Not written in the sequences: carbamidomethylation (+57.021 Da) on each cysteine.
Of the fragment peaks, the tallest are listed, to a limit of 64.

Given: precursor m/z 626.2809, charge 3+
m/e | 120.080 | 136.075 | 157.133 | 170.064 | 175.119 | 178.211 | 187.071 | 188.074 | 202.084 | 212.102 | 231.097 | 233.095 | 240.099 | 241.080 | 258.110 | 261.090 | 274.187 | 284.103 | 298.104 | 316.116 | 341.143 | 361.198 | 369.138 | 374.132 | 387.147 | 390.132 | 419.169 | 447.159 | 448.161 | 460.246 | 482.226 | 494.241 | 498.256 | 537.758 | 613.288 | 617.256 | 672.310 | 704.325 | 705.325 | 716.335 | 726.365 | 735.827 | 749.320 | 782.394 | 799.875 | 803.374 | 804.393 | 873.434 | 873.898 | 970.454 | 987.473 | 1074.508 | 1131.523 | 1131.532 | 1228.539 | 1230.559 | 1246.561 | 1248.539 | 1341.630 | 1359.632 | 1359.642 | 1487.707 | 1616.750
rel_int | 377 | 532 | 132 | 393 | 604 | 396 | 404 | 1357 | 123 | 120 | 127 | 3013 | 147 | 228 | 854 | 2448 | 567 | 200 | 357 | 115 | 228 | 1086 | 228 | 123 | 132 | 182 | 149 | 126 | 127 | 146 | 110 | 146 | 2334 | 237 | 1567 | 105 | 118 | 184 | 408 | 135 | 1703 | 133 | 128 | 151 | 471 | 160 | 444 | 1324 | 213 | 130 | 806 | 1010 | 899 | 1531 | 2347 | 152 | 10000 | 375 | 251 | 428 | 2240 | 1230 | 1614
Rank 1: MEEGALN[Deamidated]GSNFLDHWR
How sure: 99%
PTMs: deamidation on N7; Elemental formula: C81H117N23O27S; Matched intensity: 81%; From protein: E3 ubiquitin-protein ligase (LOC113500132, A0A7E5W7Z3); Location: 48-63; Protein's organism: Trichoplusia ni; Observed mass: 1875.821 Da
Annotation:
120.080 imm F
175.119 y1
187.071 internal-EG
202.084 internal-SN
233.095 a2
240.099 internal-EGA-18
258.110 internal-EGA
261.090 b2
298.104 internal-EEG-18
316.116 internal-EEG
361.198 y2
374.132 internal-N[Deamidated]GSN
390.132 b3
447.159 b4
494.241 y7(2+)
498.256 y3
537.758 y8(2+)
613.288 y4
726.365 y5
799.875 y14-18(2+)
873.434 y6
970.454 y7-17
987.473 y7
1074.508 y8
1131.532 y9
1228.539 y10-18
1246.561 y10
1341.630 y11-18
1359.642 y11
1487.707 y13
1616.750 y14

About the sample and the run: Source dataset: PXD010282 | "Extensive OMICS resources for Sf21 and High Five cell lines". Species in the dataset: Spodoptera frugiperda and Trichoplusia ni. Sample conditions: strain: High Five; material: cells; extract: tryptic peptides, high pH reversed-phase prefractionated; method: MaxQuant Andromeda peak list, HCD FTMS. Peptides were generated by digestion with trypsin. The peak lists were processed by MaxQuant, which moves fragments of known charge to their 1+ m/z.